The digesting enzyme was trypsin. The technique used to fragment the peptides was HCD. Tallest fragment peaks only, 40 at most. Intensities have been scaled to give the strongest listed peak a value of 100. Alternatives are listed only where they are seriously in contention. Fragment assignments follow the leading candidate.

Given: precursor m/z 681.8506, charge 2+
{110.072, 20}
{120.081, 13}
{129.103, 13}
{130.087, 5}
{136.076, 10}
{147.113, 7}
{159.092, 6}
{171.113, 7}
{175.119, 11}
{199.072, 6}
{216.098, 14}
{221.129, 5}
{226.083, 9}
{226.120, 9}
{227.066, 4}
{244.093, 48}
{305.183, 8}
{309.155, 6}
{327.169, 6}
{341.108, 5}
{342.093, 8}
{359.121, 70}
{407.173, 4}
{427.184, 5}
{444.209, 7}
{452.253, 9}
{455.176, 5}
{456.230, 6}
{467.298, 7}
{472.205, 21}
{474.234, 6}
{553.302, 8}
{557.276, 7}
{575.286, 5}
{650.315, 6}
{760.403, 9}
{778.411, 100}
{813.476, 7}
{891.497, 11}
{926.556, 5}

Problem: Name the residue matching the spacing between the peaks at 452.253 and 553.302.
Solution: A difference of 101.049 is observed; it matches threonine (T), residue mass 101.048.

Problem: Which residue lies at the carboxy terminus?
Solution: It is lysine (K).

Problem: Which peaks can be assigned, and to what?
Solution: y1 +K (147.113); y3 +TG (305.183); y4 +F (452.253); y5 +T (553.302); y8 +PGA (778.411); y9 +I (891.497); b2 +NE (244.093); b3 +D (359.121); b4 +L (472.205); y1-H2O (129.103); y1-NH3 (130.087); y8-H2O (760.403); b2-H2O (226.083); b2-NH3 (227.066); b3-H2O (341.108); b3-NH3 (342.093); b4-NH3 (455.176); a2 (216.098); a4 (444.209); internal-PGA (226.120); internal-PGAT (327.169); internal-PGATF (474.234); internal-PGATFT (575.286); immonium F (120.081)

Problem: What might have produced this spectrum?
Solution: NEDLIPGATFTGK, 99%

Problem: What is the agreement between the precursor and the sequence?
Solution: The m/z should be 681.8486 in theory, so the error is +2.9 ppm.

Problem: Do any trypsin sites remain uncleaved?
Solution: None present.

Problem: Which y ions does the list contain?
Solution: y1, y3, y4, y5, y8 and y9.

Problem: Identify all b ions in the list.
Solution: b2, b3 and b4.